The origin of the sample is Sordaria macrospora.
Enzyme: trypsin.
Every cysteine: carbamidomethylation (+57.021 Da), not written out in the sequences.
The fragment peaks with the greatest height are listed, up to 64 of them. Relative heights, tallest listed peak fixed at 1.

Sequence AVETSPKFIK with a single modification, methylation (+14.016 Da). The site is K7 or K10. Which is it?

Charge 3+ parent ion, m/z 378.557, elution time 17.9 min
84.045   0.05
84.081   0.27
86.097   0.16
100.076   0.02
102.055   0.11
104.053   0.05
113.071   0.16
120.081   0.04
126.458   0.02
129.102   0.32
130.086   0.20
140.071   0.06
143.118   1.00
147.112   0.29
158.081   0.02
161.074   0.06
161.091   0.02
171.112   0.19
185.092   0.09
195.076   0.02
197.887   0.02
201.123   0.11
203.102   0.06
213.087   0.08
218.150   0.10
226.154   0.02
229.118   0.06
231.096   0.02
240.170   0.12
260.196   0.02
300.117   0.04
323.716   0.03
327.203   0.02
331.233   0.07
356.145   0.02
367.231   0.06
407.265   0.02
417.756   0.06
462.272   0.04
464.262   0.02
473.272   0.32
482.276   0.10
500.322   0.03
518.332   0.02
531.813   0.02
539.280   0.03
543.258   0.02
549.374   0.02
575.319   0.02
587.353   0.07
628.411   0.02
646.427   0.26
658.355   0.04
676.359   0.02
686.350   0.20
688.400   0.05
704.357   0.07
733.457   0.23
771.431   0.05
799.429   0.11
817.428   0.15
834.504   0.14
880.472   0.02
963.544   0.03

The residue carrying it is K7: AVETSPK[Methyl]FIK. The ion evidence from y1 at 147.112, y2 at 260.196 and y3 at 407.265 matches a modified K7 and not a modification on K10.

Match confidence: 90%
Interpreted peaks: y1 147.112 | y2 260.196 | y3 407.265 | y4 549.374 | y5 646.427 | y5^2 323.716 | y6 733.457 | y6^2 367.231 | y7 834.504 | y7^2 417.756 | y8 963.544 | y8^2 482.276 | y9^2 531.813 | b2 171.112 | y1-H2O 129.102 | y1-NH3 130.086 | y8-H2O^2 473.272 | a2 143.118 | int. SP 185.092 | int. VE-CO 201.123 | int. ET-CO 203.102 | int. ET-H2O 213.087 | int. VE 229.118 | int. ET 231.096 | int. PK[Methyl] 240.170 | int. SPK[Methyl] 327.203 | int. PK[Methyl]FI 500.322 | E-H2O immonium 84.045 | K-NH3 immonium 84.081 | L/I immonium 86.097 | E immonium 102.055 | F immonium 120.081